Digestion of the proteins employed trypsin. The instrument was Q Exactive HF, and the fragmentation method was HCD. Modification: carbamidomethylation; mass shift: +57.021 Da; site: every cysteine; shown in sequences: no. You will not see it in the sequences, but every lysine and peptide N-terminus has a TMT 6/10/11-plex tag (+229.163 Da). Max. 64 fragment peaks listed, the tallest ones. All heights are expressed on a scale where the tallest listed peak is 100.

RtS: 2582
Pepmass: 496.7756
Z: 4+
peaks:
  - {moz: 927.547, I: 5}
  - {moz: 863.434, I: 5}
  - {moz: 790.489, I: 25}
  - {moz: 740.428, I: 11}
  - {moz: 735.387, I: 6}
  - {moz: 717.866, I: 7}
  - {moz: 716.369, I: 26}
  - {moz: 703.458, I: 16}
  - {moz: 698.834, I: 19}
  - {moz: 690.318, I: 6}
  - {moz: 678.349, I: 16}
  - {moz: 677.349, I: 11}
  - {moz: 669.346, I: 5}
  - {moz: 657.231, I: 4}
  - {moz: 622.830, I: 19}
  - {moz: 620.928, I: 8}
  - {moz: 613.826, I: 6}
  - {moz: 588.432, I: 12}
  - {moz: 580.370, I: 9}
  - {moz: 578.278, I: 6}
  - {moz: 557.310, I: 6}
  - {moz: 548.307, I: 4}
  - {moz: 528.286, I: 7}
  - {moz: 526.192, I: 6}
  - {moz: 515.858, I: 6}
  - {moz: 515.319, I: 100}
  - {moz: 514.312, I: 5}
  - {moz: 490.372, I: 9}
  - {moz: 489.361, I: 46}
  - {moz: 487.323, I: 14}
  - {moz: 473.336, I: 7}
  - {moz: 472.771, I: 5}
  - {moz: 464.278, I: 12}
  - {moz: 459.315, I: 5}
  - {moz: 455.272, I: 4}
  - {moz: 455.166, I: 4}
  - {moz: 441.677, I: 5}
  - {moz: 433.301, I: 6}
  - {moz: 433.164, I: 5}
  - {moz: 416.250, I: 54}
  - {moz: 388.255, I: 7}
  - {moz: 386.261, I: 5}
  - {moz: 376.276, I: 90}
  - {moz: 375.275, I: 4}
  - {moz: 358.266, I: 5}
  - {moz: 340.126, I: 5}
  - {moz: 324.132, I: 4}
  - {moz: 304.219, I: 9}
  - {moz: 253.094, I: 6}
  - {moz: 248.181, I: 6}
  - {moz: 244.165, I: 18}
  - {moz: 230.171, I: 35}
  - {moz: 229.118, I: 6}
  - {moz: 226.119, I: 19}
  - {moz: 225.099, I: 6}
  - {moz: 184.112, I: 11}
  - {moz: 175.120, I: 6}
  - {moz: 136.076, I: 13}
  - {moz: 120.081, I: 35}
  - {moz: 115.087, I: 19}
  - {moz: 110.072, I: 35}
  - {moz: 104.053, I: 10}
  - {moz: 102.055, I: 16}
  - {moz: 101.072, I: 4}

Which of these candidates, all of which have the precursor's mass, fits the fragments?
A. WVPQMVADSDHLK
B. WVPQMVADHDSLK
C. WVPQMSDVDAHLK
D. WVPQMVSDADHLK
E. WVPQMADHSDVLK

Candidate E: WVPQMADHSDVLK. b and y ions matched: 8 for A, 8 for B, 8 for C, 8 for D and 14 for E.

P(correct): 99%
Labelled peaks:
imm Q 101.072
imm M 104.053
imm H 110.072
int(HS) 225.099
int(PQ) 226.119
whole tag 230.171
int(DH) 253.094
int(ADH) 324.132
int(DHS) 340.126
y1-H2O 358.266
y1 376.276
a1 388.255
b1 416.250
y6-H2O^2 455.272
y6^2 464.278
a2 487.323
y2 489.361
b2 515.319
y8-H2O^2 548.307
y8^2 557.310
y3 588.432
y9-H2O^2 613.826
y9^2 622.830
y10-NH3^2 678.349
b10-NH3^2 690.318
b10^2 698.834
y4 703.458
y11^2 735.387
b4 740.428
y5 790.489
y6 927.547